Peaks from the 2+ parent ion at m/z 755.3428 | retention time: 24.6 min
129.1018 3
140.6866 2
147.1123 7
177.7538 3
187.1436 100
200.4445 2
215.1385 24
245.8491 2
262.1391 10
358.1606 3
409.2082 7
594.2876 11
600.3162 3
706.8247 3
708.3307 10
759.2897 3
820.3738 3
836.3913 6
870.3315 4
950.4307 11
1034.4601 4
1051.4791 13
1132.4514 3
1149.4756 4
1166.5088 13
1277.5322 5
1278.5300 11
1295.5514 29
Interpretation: TIEDTNQNGQFDK
Confidence: near certain, 99%
Close rivals: -
Modifications: none; Precursor error: -2.2 ppm; Intensity explained: 91%; Bond coverage: 10 of 12; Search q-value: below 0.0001; Neutral mass: 1508.671 Da
Identified fragments:
| m/z | ion |
|---|---|
| 129.10 | y1-H2O |
| 147.11 | y1 |
| 187.14 | a2 |
| 215.14 | b2 |
| 262.14 | y2 |
| 358.16 | internal IED |
| 409.21 | y3 |
| 594.29 | y5 |
| 708.33 | y6 |
| 836.39 | y7 |
| 950.43 | y8 |
| 1034.46 | y9-NH3 |
| 1051.48 | y9 |
| 1149.48 | y10-NH3 |
| 1166.51 | y10 |
| 1277.53 | y11-H2O |
| 1278.53 | y11-NH3 |
| 1295.55 | y11 |

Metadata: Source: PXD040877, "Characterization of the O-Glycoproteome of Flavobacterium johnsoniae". The sample originates from Flavobacterium johnsoniae UW101. Sample details: strain: UW101; extract: SDS-PAGE gel bands, trypsin digest. The proteins were cleaved with trypsin. The instrument was Orbitrap Fusion Lumos.